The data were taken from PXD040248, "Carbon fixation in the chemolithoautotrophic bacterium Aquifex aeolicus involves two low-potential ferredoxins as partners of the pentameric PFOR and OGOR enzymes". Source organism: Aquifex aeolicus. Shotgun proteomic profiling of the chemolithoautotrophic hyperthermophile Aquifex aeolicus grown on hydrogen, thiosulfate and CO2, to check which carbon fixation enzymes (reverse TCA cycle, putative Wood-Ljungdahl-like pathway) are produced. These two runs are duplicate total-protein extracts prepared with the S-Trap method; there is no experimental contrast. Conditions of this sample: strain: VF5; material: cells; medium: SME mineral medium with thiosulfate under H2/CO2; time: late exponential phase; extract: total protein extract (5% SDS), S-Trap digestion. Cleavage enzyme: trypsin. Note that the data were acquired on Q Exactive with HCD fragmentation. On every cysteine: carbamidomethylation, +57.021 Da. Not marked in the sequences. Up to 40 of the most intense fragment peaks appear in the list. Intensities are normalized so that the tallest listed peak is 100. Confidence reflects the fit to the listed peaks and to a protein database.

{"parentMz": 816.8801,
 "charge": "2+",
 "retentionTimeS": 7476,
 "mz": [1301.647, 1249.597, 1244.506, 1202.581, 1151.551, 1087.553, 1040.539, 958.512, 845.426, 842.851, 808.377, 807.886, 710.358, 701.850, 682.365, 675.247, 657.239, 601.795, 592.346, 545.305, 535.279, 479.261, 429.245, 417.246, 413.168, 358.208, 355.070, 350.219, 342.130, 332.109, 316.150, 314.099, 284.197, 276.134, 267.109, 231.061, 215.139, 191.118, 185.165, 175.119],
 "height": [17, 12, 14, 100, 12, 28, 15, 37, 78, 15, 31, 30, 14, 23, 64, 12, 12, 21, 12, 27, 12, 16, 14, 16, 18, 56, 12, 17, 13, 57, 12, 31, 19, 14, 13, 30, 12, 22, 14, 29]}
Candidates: {"DDTVDELYHQLER": "99%"}
Modified residues: none
Molecular formula: C69H105N19O27
Precursor mass error: +1.8 ppm
Cleavages seen: 10 of 12
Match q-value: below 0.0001
Protein's organism: Aquifex aeolicus
Precursor neutral mass: 1631.746 Da
Explained peaks: 175.119: y1, 231.061: b2, 314.099: b3-H2O, 316.150: internal DTV, 332.109: b3, 413.168: b4-H2O, 417.246: y3, 535.279: y8-H2O++, 545.305: y4, 601.795: y9++, 657.239: b6-H2O, 675.247: b6, 682.365: y5, 701.850: y11++, 845.426: y6, 958.512: y7, 1087.553: y8, 1202.581: y9, 1301.647: y10